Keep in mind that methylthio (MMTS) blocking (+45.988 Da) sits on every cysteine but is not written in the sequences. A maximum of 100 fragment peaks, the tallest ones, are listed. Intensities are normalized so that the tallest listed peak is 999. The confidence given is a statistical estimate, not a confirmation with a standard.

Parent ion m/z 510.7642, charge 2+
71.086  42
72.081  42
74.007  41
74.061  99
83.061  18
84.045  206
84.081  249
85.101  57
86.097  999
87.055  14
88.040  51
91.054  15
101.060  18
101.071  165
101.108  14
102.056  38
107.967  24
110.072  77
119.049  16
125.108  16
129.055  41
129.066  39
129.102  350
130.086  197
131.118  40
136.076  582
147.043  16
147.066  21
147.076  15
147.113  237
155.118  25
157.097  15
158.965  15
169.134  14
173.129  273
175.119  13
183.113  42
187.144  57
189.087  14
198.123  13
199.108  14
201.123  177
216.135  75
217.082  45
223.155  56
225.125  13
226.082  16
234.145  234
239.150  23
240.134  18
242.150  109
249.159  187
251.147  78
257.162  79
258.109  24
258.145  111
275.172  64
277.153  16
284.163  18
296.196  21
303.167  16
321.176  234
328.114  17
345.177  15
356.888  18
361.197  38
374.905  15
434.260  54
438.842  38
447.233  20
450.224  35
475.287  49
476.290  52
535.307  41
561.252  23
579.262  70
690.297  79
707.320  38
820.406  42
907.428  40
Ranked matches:
1) LSLQESESK, near certain, 99%
Elemental formula: C42H73N11O18 | Bond coverage: 6 of 8 | Taxon: Homo sapiens | Order taken from the database: E5-E7
Annotated peaks:
ion	m/z
Imm-E-H2O	84.045
Imm-K-NH3	84.081
Imm-L/I	86.097
Imm-Q	101.071
Imm-K	101.108
Imm-E	102.056
y1-H2O	129.102
y1-NH3	130.086
y1	147.113
a2	173.129
b2-H2O	183.113
b2	201.123
y2-H2O	216.135
y2	234.145
b3-H2O	296.196
y3-H2O	345.177
y5-H2O	561.252
y5	579.262
y6-NH3	690.297
y6	707.320
y7	820.406
y8	907.428

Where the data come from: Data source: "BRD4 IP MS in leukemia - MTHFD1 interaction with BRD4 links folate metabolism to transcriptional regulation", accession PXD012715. Organism of origin: Homo sapiens. The sample: material: nuclear extract of leukemia cells; treatment: anti-BRD4 pull-down; extract: BRD4 immunopurification, on-bead digest. Proteins were digested with trypsin. Measured on Q Exactive (HCD).